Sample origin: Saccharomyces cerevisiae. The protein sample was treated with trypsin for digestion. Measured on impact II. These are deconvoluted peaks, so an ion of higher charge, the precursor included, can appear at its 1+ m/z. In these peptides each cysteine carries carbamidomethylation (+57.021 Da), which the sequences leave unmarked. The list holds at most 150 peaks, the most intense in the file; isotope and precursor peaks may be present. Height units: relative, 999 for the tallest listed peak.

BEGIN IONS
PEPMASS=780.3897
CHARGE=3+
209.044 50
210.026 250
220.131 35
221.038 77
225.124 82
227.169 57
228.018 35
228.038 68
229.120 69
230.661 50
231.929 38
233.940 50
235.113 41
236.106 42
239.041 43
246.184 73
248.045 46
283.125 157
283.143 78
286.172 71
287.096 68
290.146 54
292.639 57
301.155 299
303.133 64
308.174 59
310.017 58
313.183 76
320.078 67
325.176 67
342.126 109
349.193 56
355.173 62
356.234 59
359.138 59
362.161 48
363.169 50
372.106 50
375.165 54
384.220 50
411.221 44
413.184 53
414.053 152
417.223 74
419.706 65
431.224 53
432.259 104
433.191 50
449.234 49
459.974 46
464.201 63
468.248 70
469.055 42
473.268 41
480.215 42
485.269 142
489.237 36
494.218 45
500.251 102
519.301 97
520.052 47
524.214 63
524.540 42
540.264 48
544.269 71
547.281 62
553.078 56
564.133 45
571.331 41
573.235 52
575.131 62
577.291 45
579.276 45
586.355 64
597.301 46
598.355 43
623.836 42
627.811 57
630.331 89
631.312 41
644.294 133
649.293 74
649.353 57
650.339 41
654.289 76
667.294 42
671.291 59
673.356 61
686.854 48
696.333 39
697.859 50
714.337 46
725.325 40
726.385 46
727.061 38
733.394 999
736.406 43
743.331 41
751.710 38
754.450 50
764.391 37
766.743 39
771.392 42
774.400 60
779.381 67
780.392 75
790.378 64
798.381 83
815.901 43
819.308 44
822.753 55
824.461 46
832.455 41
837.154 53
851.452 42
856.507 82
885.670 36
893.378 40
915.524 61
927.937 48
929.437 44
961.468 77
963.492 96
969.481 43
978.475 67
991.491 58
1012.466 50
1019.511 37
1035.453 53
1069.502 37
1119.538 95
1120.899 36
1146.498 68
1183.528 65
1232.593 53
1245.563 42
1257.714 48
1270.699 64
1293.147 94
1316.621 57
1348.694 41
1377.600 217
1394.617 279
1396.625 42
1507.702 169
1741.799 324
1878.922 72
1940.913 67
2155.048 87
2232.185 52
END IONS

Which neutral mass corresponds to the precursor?
2338.147 Da, the result of (m/z minus 1.00728) times 3.

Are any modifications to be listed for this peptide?
No reportable modification.

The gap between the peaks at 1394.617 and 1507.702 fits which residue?
That is a gap of 113.085, so it matches leucine or isoleucine (L/I) (residue mass 113.084).

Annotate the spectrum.
432.259 y3 | 733.394 y6 | 963.492 y8 | 654.289 y11++ | 1394.617 y12 | 1507.702 y13 | 1741.799 y15 | 927.937 y16++ | 978.475 y17++ | 2155.048 y19 | 384.220 b4 | 485.269 b5 | 598.355 b6 | 832.455 b8 | 1377.600 y12-NH3 | 969.481 y17-H2O++ | 1069.502 y19-NH3++ | 468.248 b5-NH3 | 774.400 precursor-H2O+++ | 780.392 precursor+++

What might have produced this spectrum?
ALAQTLYAISNDDTEPGFEKR
Estimated confidence: very strong, 99%

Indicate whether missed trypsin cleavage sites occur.
The missed-cleavage count is 1, with no cut after K20.

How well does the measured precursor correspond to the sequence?
Error +1.4 ppm vs. calculated m/z 780.3886.

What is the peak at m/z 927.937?
At m/z 927.937 the ion is y16++, which denotes the last 16 residues (LYAISNDDTEPGFEKR), charge 2+.